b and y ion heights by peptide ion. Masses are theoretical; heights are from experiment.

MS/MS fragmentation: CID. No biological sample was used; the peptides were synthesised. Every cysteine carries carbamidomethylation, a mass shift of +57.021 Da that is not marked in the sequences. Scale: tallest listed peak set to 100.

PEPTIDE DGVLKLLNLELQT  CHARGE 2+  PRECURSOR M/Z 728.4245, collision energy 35
-----
248.124 10% <y2+>
272.124 8% <b3+>
361.208 14% <y3+>
385.208 9% <b4+>
427.261 4% <b8++>
483.803 8% <b9++>
490.251 28% <y4+>
513.303 8% <b5+>
536.324 1% <y9++>
548.324 20% <b10++>
592.866 5% <y10++>
603.335 29% <y5+>
604.866 33% <b11++>
626.387 18% <b6+>
642.400 5% <y11++>
668.895 100% <b12++>
670.911 6% <y12++>
717.378 40% <y6+>
739.471 87% <b7+>
830.462 9% <y7+>
853.514 41% <b8+>
943.546 11% <y8+>
966.598 74% <b9+>
1071.641 5% <y9+>
1095.641 52% <b10+>
1184.725 5% <y10+>
1208.725 39% <b11+>
-----

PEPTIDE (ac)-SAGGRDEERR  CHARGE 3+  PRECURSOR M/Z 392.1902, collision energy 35
-----
166.114 33% <y2++>
175.119 18% <y1+>
201.087 5% <b2+>
230.635 100% <y3++>
295.156 79% <y4++>
315.130 26% <b4+>
331.220 4% <y2+>
352.670 20% <y5++>
358.154 1% <b7++>
422.675 6% <b8++>
459.231 12% <y7++>
460.263 11% <y3+>
471.231 7% <b5+>
487.742 32% <y8++>
500.726 20% <b9++>
523.260 31% <y9++>
586.258 40% <b6+>
589.305 3% <y4+>
704.332 2% <y5+>
715.301 37% <b7+>
844.343 4% <b8+>
-----

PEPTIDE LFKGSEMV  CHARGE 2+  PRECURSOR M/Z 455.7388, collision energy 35
-----
249.127 18% <y2+>
261.160 28% <b2+>
331.679 1% <b6++>
378.169 7% <y3+>
389.255 9% <b3+>
397.199 61% <b7++>
399.197 4% <y7++>
446.276 55% <b4+>
522.223 8% <y5+>
533.308 11% <b5+>
650.318 89% <y6+>
662.351 35% <b6+>
793.391 100% <b7+>
797.386 16% <y7+>
-----

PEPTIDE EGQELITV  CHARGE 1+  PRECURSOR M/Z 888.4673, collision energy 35
-----
315.130 2% <b3+>
444.173 3% <b4+>
557.257 23% <b5+>
670.341 100% <b6+>
702.403 4% <y6+>
759.425 1% <y7+>
771.388 88% <b7+>
-----

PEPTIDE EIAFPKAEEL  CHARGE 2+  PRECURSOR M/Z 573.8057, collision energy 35
-----
243.134 8% <b2+>
314.171 5% <b3+>
343.690 1% <y6++>
417.224 3% <y7++>
443.737 49% <b8++>
452.742 9% <y8++>
461.239 14% <b4+>
508.258 23% <b9++>
509.284 65% <y9++>
686.387 100% <b6+>
833.440 8% <y7+>
886.467 5% <b8+>
904.477 19% <y8+>
1015.509 9% <b9+>
-----

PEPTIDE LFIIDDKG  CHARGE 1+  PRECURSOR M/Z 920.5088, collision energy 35
-----
261.160 18% <b2+>
319.161 24% <y3+>
374.244 78% <b3+>
434.188 43% <y4+>
487.328 33% <b4+>
547.272 59% <y5+>
602.355 47% <b5+>
660.356 45% <y6+>
717.382 100% <b6+>
807.425 10% <y7+>
845.477 69% <b7+>
-----

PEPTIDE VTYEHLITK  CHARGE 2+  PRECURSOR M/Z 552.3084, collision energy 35
-----
201.123 11% <b2+>
248.160 14% <y2+>
306.197 3% <y5++>
361.245 11% <y3+>
364.187 2% <b3+>
370.719 1% <y6++>
452.250 100% <y7++>
474.329 13% <y4+>
493.229 4% <b4+>
502.774 87% <y8++>
611.388 33% <y5+>
630.288 6% <b5+>
740.430 29% <y6+>
743.372 11% <b6+>
856.456 18% <b7+>
903.493 70% <y7+>
957.504 7% <b8+>
1004.541 9% <y8+>
-----